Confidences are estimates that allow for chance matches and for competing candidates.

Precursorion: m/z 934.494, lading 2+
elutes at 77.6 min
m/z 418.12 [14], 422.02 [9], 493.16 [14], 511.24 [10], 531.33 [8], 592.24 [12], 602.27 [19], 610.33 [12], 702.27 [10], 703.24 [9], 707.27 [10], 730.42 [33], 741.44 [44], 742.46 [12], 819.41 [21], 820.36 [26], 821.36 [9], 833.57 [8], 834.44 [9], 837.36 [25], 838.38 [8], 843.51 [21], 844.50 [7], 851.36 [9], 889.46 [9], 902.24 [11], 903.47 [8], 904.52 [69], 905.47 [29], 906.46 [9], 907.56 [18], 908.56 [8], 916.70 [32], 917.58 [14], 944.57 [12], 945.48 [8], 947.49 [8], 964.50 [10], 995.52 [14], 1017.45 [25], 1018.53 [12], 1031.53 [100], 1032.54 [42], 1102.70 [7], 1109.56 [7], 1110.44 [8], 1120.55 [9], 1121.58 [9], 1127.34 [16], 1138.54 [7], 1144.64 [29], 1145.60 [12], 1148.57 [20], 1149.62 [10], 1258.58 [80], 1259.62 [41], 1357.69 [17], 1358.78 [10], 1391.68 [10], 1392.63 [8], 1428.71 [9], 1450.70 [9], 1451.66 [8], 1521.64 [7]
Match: EYFAVNLSTLQALAEAK, confident
Mods: none
Calculated mass: 1866.9727 Da
Share of listed intensity explained: 59%
Bonds covered: 12 of 16
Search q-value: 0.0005
Measured neutral mass: 1866.973 Da
Ions assigned:
418.12	y4
531.33	y5
602.27	y6
730.42	y7
843.51	y8
944.57	y9
1031.53	y10
1144.64	y11
1258.58	y12
1357.69	y13
1428.71	y14
511.24	b4
610.33	b5
837.36	b7
1138.54	b10
1450.70	b13
1521.64	b14
422.02	b3-H2O
493.16	b4-H2O
592.24	b5-H2O
707.27	b6-NH3
819.41	b7-H2O
820.36	b7-NH3
1120.55	b10-H2O
1110.44	a10
821.36	b7-NH3 M+1
838.38	b7 M+1
844.50	y8 M+1
945.48	y9 M+1
1032.54	y10 M+1
1145.60	y11 M+1
1259.62	y12 M+1
1358.78	y13 M+1
1451.66	b13 M+1

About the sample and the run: Proteolytic enzyme: trypsin. Instrument used: LTQ Orbitrap Velos. Fragmentation used: CID. Low-resolution MS/MS; allow 0.5 m/z on fragment masses.